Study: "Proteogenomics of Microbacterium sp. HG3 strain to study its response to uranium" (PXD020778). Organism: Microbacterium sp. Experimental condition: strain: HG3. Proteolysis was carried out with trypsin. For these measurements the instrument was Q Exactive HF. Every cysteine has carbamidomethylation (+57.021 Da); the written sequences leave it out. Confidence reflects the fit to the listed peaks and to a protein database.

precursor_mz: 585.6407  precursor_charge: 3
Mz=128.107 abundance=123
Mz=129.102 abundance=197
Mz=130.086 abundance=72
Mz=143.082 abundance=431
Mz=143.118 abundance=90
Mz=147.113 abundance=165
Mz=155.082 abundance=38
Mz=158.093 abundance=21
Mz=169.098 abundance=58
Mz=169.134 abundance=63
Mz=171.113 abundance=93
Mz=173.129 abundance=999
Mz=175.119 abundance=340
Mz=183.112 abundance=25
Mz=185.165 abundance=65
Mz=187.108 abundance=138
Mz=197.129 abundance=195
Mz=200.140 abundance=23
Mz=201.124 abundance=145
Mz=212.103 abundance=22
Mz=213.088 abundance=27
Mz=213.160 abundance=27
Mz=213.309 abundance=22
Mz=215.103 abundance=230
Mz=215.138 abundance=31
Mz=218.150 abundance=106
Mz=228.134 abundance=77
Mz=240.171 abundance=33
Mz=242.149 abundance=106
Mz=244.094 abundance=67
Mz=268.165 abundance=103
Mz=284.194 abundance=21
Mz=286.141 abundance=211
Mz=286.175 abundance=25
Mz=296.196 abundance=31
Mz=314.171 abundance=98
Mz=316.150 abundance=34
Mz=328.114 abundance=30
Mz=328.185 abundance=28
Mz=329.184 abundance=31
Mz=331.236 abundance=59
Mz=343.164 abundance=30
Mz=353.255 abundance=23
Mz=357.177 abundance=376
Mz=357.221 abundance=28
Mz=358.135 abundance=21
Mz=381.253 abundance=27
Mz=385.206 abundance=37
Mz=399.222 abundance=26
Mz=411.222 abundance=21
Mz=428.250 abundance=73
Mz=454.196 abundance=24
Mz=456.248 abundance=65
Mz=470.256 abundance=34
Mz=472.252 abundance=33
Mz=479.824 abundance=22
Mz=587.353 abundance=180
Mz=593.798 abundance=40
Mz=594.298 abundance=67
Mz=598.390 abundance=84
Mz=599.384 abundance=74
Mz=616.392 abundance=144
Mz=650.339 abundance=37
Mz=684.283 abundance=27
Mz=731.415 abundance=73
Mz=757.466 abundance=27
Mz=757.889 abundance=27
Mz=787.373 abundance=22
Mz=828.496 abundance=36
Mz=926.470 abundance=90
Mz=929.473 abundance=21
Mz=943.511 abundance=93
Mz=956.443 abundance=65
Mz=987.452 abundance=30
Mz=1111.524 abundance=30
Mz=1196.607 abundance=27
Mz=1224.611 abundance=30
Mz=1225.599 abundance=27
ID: AAVDVLGGEPDDATLRR [99%]
PTMs: none
Formula: C73H123N23O27
Monoisotopic mass: 1753.8959 Da
Error: +2.5 ppm
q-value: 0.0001
Observed mass: 1753.900 Da
Order taken from the database: G7-E9, P10-D11, A13-R16
Peak identities: 143.08 (b2) | 357.18 (b4) | 175.12 (y1) | 286.14 (internal AVD) | 616.39 (y5) | 242.15 (b3) | 268.17 (internal ATL-H2O) | 314.17 (internal VDV) | 943.51 (y8) | 926.47 (y8-NH3) | 228.13 (internal LGG) | 731.42 (y6) | 428.25 (a5) | 244.09 (internal GGE) | 456.25 (b5) | 593.80 (y11^2) | 650.34 (y12^2) | 472.25 (y8^2) | 329.18 (a4) | 328.11 (internal PDD) | 328.19 (internal DVL) | 286.18 (internal ATL) | 158.09 (y1-NH3)